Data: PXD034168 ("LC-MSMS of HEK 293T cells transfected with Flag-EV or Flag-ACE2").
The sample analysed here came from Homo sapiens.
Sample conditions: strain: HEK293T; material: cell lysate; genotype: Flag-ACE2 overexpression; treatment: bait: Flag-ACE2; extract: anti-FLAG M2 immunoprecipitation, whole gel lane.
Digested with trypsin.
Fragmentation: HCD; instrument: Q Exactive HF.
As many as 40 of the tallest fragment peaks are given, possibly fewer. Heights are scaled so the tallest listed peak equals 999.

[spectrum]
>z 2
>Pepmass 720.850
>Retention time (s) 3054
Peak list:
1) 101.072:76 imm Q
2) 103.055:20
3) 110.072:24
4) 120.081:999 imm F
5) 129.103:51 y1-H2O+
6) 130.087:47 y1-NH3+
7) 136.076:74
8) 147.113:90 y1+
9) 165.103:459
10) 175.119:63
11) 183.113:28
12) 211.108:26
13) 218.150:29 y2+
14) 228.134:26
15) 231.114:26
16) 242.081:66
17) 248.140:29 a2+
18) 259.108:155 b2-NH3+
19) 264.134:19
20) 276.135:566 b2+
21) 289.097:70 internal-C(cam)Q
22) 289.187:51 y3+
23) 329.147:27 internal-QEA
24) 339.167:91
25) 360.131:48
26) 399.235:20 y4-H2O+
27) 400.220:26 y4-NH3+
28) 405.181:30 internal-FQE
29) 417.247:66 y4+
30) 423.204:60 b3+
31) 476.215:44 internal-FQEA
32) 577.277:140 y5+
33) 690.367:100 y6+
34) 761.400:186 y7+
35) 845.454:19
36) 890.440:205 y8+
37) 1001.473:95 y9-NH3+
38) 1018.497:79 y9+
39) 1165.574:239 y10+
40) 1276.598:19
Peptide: FQFQEALC(cam)QAAK
Match confidence: high, 99%
Modified residues: carbamidomethylation on C8 | Theoretical neutral mass: 1439.6867 Da | Explained intensity: 77% | Backbone bonds with an ion: 10 of 11 | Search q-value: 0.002 | Observed mass: 1439.685 Da | Specificity: one end was not made by the enzyme | Residues the ladder does not order: F1-Q2